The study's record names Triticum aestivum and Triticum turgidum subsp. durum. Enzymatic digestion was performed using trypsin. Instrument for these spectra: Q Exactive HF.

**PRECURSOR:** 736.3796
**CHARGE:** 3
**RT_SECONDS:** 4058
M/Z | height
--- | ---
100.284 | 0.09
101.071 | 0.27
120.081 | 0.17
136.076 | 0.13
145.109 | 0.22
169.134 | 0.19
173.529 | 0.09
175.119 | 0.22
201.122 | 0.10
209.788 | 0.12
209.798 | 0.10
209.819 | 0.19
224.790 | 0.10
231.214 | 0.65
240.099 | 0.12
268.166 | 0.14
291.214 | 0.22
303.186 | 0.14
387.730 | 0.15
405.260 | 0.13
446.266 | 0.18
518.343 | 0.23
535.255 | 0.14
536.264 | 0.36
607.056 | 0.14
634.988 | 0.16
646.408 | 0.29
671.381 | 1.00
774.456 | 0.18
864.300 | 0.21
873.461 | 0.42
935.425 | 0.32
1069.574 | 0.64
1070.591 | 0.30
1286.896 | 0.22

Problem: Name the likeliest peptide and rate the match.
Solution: (itraq4)-LFLQQQC(mmts)SPVAMPQSLAR [firm]

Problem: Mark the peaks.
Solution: 175.12: y1, 446.27: y4, 671.38: y6, 873.46: y8, 1069.57: y10, 405.26: b2, 518.34: b3, 646.41: b4, 774.46: b5, 201.12: int. SL, 268.17: int. PVA, 101.07: imm. Q, 120.08: imm. F, 145.11: tag ion

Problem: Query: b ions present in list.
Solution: b2, b3, b4 and b5.

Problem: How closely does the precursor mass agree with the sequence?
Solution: The m/z calculates to 736.3800, so the error is -0.6 ppm.

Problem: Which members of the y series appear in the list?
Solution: y1, y4, y6, y8 and y10.

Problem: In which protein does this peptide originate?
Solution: Low-molecular-weight glutenin subunit group 2 type I (lmw-gs, Q8W3X5, Triticum aestivum), residues 176 to 193.